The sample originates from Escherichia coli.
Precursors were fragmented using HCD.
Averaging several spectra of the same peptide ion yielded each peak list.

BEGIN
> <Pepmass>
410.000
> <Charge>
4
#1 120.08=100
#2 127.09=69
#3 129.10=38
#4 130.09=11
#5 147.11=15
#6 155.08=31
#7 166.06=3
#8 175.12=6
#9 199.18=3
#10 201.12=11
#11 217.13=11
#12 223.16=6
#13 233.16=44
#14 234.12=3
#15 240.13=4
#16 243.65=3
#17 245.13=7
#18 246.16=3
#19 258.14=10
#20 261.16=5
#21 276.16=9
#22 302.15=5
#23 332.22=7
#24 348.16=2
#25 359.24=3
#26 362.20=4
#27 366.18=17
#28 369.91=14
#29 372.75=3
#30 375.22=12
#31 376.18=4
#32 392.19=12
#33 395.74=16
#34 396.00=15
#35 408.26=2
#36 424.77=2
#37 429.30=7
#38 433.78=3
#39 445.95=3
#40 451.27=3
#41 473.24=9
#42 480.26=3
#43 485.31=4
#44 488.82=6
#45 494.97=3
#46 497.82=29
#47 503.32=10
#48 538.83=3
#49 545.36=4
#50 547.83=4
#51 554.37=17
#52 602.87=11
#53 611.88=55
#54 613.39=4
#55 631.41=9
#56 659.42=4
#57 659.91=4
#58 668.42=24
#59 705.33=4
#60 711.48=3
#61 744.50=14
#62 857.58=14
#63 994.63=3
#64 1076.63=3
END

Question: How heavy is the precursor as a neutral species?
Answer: 1635.971 Da, obtained as 4 × (m/z − 1.00728).

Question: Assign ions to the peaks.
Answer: 147.11 -> y(1) +K, 276.16 -> y(2) +E, 375.22 -> y(3) +V, 503.32 -> y(4) +K, 631.41 -> y(5) +K, 744.50 -> y(6) +L, 372.75 -> y(6)++, 857.58 -> y(7) +L, 429.30 -> y(7)++, 497.82 -> y(8)++ +H, 332.22 -> y(8)+++, 554.37 -> y(9)++ +L, 369.91 -> y(9)+++, 611.88 -> y(10)++ +D, 408.26 -> y(10)+++, 668.42 -> y(11)++ +I, 445.95 -> y(11)+++, 494.97 -> y(12)+++ +F, 395.74 -> y(13)++++ +P, 155.08 -> b(2) +GP, 302.15 -> b(3) +F, 129.10 -> y(1)-H2O, 130.09 -> y(1)-NH3, 258.14 -> y(2)-H2O, 485.31 -> y(4)-H2O, 243.65 -> y(4)-NH3++, 488.82 -> y(8)-H2O++, 545.36 -> y(9)-H2O++, 602.87 -> y(10)-H2O++, 659.42 -> y(11)-H2O++, 659.91 -> y(11)-NH3++, 127.09 -> a(2), 217.13 -> int PF-CO, 233.16 -> int FI-CO, 245.13 -> int PF, 261.16 -> int FI, 366.18 -> int DLH, 376.18 -> int FID, 473.24 -> int PFID, 120.08 -> imm(F), 396.00 -> y(13)++++ isotope

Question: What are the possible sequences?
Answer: GPFIDLHLLKKVEK
Assignment confidence: 99%